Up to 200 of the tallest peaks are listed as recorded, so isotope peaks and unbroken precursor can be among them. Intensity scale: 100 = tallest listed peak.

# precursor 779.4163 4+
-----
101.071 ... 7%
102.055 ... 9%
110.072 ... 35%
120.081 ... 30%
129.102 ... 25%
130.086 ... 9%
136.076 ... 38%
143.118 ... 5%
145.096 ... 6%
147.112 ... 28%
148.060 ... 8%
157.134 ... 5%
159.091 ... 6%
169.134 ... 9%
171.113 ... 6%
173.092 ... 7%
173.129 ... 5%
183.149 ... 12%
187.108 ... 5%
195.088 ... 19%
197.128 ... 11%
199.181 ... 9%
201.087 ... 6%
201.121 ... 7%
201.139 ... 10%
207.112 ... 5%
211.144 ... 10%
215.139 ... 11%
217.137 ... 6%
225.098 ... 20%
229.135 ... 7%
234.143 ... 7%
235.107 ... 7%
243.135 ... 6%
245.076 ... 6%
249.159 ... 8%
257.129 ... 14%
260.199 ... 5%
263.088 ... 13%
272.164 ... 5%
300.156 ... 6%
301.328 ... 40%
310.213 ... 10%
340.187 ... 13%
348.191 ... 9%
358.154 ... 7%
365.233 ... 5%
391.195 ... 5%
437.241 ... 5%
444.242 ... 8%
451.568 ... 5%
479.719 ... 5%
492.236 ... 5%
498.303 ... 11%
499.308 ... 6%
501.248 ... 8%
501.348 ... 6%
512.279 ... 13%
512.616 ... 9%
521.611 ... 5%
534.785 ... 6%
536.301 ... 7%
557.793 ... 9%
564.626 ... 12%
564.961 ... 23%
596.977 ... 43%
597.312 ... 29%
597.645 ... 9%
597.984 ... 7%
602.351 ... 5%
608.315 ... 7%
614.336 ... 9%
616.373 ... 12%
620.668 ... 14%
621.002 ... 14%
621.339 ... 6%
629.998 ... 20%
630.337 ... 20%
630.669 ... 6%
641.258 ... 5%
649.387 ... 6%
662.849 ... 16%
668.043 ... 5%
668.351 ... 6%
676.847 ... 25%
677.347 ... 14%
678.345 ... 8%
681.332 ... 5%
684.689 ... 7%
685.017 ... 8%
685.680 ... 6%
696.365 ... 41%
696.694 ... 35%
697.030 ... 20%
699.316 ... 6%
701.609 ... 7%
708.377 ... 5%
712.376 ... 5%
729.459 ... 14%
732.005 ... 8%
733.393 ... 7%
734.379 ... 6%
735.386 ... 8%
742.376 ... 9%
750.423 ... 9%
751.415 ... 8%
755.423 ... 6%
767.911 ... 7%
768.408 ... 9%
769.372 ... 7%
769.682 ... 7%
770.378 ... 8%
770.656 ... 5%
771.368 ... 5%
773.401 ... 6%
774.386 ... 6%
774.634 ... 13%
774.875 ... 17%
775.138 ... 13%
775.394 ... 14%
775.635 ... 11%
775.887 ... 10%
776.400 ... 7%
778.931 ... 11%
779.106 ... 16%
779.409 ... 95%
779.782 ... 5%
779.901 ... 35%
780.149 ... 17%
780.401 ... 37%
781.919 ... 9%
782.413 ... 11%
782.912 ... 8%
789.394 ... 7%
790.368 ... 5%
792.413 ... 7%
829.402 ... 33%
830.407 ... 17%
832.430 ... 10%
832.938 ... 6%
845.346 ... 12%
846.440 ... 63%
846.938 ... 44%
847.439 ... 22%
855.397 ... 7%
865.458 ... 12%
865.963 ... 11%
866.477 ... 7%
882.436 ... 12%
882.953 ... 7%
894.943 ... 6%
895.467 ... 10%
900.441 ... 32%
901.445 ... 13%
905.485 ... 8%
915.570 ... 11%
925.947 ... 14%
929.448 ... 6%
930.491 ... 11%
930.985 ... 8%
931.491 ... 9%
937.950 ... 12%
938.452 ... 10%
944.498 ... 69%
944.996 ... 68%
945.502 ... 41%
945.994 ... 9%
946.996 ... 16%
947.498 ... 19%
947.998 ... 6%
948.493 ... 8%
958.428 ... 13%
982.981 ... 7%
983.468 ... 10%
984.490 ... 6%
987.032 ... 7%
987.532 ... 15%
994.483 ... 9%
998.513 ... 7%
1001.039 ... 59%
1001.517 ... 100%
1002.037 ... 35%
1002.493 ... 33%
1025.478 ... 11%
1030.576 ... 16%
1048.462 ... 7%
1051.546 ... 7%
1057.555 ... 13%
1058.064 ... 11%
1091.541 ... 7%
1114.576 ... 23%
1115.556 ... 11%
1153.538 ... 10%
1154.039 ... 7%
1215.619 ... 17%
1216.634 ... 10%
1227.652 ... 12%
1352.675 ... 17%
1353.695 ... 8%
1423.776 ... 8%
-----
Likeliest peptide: SHFDGIRALAFHPIEPVLITASEDHTLK
How sure: 99%
Next best: n/a
PTMs: none
Calculated monoisotopic mass: 3113.6298 Da
Error: +2.0 ppm
Share of listed intensity explained: 43%
Cleavages seen: 16 of 27
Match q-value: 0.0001
Protein: Striatin (Strn, O55106)
Neutral mass: 3113.636 Da
Matched peaks: Imm-E 102.055, Imm-H 110.072, Imm-F 120.081, y1-H2O 129.102, y1-NH3 130.086, y1 147.112, b2 225.098, y2 260.199, internal-PVL 310.213, internal-PIE 340.187, internal-PIEP 437.241, b12^3+ 451.568, y9-H2O^2+ 492.236, y4 498.303, y4 13C 499.308, y9^2+ 501.248, b14^3+ 521.611, b10^2+ 534.785, y10^2+ 557.793, b15^3+ 564.626, b15^3+ 13C 564.961, b16^3+ 596.977, b16^3+ 13C 597.312, b16^3+ 13C2 597.645, b16^3+ 13C3 597.984, b11^2+ 608.315, y11^2+ 614.336, b17^3+ 629.998, b17^3+ 13C 630.337, b17^3+ 13C2 630.669, internal-PIEPVL 649.387, b12^2+ 676.847, b12^2+ 13C 677.347, y6 742.376, y14-H2O^2+ 767.911, y14-NH3^2+ 768.408, b14-NH3^2+ 773.401, p^4+ 779.409, b14^2+ 781.919, y7 829.402, y7 13C 830.407, b15^2+ 846.440, b15^2+ 13C 846.938, b15^2+ 13C2 847.439, y8-H2O 882.436, y8 900.441, y8 13C 901.445, b17^2+ 944.498, b17^2+ 13C 944.996, b17^2+ 13C2 945.502, y9-H2O 983.468, b18^2+ 1001.039, y10 1114.576, b11 1215.619, y11 1227.652, b12 1352.675, y13 1423.776

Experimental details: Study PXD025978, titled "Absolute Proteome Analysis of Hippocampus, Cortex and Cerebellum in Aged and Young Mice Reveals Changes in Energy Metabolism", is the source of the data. Material from Mus musculus was analysed. The sample: strain: C57BL/10J; extract: SDS lysate, MED FASP LysC and trypsin digest. Digested with trypsin. Setup: Q Exactive HF, HCD.